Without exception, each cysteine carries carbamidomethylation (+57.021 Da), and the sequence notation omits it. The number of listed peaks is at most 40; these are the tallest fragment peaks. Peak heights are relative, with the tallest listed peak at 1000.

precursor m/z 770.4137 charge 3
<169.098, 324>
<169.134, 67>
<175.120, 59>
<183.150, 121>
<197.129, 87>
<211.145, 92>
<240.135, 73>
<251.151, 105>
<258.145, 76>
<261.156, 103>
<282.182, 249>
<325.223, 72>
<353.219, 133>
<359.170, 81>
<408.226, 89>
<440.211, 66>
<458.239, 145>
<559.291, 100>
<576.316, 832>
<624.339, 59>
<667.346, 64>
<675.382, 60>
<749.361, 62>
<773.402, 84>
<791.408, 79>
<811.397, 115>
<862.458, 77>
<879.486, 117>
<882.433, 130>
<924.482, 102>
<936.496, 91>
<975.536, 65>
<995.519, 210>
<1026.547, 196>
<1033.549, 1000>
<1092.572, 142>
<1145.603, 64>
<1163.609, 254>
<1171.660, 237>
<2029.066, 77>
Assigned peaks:
261.156 y(2) +NK
408.226 y(3) +F
240.135 y(4) 2+ +A
576.316 y(5) +P
675.382 y(6) +V
936.496 y(9) +GGF
1033.549 y(10) +P
169.098 b(2) +AP
282.182 b(3) +L
353.219 b(4) +A
1026.547 b(11)
1163.609 b(12) +H
559.291 y(5)-NH3
791.408 y(15)-NH3 2+
1145.603 b(12)-H2O
325.223 a(4)
169.134 int VP-CO
183.150 int PL-CO
197.129 int VP
211.145 int PL
251.151 int HI
258.145 int GTV
359.170 int PGGF
458.239 int PGGFV
Sequences that fit:
#1 APLAGTVTSVEHIPGGFVPAFNK (confidence 99%)
Modified residues: none
Elemental formula: C107H165N27O30
From protein: Phosphatidylserine decarboxylase proenzyme (psd, A0ABY3YX65)
Precursor neutral mass: 2308.219 Da

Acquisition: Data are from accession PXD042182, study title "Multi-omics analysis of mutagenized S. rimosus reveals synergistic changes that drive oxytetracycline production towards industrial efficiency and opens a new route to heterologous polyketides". The sample derives from Streptomyces rimosus subsp. rimosus. Sample conditions: material: cells. Cleavage enzyme: trypsin. Data acquired on Q Exactive HF. Processing: isotope clusters collapsed and converted to charge 1; other peaks left as measured.